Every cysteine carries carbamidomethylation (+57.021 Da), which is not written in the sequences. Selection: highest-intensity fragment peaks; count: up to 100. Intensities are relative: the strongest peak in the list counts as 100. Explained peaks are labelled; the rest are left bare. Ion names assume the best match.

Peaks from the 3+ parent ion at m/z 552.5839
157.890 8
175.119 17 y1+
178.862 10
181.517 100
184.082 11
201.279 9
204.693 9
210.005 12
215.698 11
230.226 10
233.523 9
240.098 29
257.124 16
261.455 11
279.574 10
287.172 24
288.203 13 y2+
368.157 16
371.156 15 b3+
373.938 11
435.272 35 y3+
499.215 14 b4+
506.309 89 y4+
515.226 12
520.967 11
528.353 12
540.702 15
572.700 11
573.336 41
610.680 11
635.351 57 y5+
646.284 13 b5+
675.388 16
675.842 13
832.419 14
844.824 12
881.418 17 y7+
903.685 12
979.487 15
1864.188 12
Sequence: [Acetyl]-AEQQFEDMEAFLR (99%)
Modified residues: acetylation on the N-terminus
Molecular formula: C72H106N18O25S
Calculated mass: 1654.7297 Da
Precursor error: +0.1 ppm
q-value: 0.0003
Protein match: Dynein light chain (LC10, A8J5C4)
Protein positions: 2-14
Species: Chlamydomonas reinhardtii
Neutral mass: 1654.730 Da

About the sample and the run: Source organism: Chlamydomonas reinhardtii. Conditions of this sample: strain: CC-4422 (dhc1b-3, mt+); genotype: dhc1b-3 temperature-sensitive dynein-2 heavy chain mutant; material: cilia; treatment: 34 °C for 10 hours, in situ DSSO cross-linking; medium: Tris-acetate-phosphate (TAP); extract: DSSO cross-linked peptides, size exclusion chromatography fraction; fraction: SEC C4. For digestion, trypsin was used. Measured on Orbitrap Eclipse.